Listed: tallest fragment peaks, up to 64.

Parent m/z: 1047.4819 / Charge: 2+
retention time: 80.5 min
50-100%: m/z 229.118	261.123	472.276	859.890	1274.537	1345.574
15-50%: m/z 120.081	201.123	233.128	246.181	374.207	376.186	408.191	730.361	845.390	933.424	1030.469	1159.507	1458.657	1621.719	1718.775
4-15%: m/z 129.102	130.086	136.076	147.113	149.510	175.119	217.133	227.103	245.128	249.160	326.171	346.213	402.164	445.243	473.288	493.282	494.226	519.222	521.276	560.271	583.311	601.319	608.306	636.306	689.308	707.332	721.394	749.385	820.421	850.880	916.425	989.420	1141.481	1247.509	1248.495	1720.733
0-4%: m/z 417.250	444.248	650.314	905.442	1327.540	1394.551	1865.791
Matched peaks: 147.113 = y(1)+ +K | 246.181 = y(2)+ +V | 472.276 = y(4)+ +PE | 601.319 = y(5)+ +E | 730.361 = y(6)+ +E | 845.390 = y(7)+ +D | 916.425 = y(8)+ +A | 1030.469 = y(9)+ +N | 1159.507 = y(10)+ +E | 1274.537 = y(11)+ +D | 1345.574 = y(12)+ +A | 1458.657 = y(13)+ +I | 1621.719 = y(14)+ +Y | 1718.775 = y(15)+ +P | 859.890 = y(15)++ | 933.424 = y(16)++ +F | 229.118 = b(2)+ +VE | 376.186 = b(3)+ +F | 636.306 = b(5)+ +PY | 749.385 = b(6)+ +I | 820.421 = b(7)+ +A | 129.102 = y(1)-H2O+ | 130.086 = y(1)-NH3+ | 583.311 = y(5)-H2O+ | 850.880 = y(15)-H2O++ | 201.123 = a(2)+ | 608.306 = a(5)+ | 721.394 = a(6)+ | 217.133 = internal FP-CO | 227.103 = internal EP | 233.128 = internal PY-CO | 245.128 = internal FP | 261.123 = internal PY | 326.171 = internal PEV | 374.207 = internal PYI | 408.191 = internal FPY | 445.243 = internal PYIA | 521.276 = internal FPYI | 560.271 = internal PYIAD | 689.308 = internal PYIADE | 120.081 = imm F | 136.076 = imm Y
Sequence: VEFPYIADENADEEPEVK
ID confidence: secure
Elemental formula: C93H136N20O35; Precursor mass error: +0.7 ppm; Source protein: Activator of Hsp90 ATPase AHSA1-like N-terminal domain-containing protein (AXG93_4022s1090, A0A176VZB0); Protein positions: 110-127; Precursor neutral mass: 2092.949 Da; Order not shown by the fragments: V1-E2, P15-E16

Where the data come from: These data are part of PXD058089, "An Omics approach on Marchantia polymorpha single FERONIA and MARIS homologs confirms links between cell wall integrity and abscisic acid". The sample was obtained from Marchantia polymorpha. Sample conditions: run type: fraction series; material: thallus with rhizoids; pooled conditions: Tak-1, Tak-2, Mpfer-1, Mpmri-1; extract: strong cation exchange fractionation; fraction: SCX fraction 5. Digested with trypsin. Fragmentation was carried out by HCD, with Q Exactive Plus as the instrument.